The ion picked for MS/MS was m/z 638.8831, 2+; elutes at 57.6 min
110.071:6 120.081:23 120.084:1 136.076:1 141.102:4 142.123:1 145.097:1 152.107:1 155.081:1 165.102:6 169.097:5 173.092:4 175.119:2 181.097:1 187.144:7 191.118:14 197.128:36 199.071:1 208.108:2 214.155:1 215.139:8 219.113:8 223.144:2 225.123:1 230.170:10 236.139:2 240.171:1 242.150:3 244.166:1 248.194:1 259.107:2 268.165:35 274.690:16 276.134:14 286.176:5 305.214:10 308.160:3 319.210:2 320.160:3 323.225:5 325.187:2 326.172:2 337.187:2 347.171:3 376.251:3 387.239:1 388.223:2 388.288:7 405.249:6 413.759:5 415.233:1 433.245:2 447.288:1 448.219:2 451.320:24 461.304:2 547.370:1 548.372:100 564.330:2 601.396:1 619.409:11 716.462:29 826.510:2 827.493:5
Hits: {"LTAFQPAPK[TMTpro]": "99%"}
Modified residues: a TMTpro tag on K9 | Molecular formula: C54[13C]7H98N12[15N]2O15 | Calculated mass: 1275.7512 Da | Protein: Pyrroline-5-carboxylate reductase 1, mitochondrial (Pycr1, Q922W5) | Position in protein: 108-116
Interpreted peaks: y2 = 548.372; b2-H2O = 197.128; b3-H2O = 268.165; y4 = 716.462; y1 = 451.320; imm(F) = 120.081; int(FQ) = 276.134; int(AF-CO) = 191.118; y3 = 619.409; cleaved tag = 305.214; b2 = 215.139; int(AF) = 219.113; a2 = 187.144; a4 = 405.249; int(PA) = 169.097; y5-NH3 = 827.493; b3 = 286.176; int(TA) = 173.092; int(PA-CO) = 141.102; int(TAF) = 320.160; int(AFQ) = 347.171; int(TAFQ) = 448.219; b4 = 433.245; int(TA-CO) = 145.097; int(TA-H2O) = 155.081; y3-H2O = 601.396; b4-H2O = 415.233

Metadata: Species: Mus musculus. The sample: material: chondrocytes; extract: total protein (unenriched); fraction: 07. Digest: trypsin. The measurements were made on Orbitrap Fusion Lumos.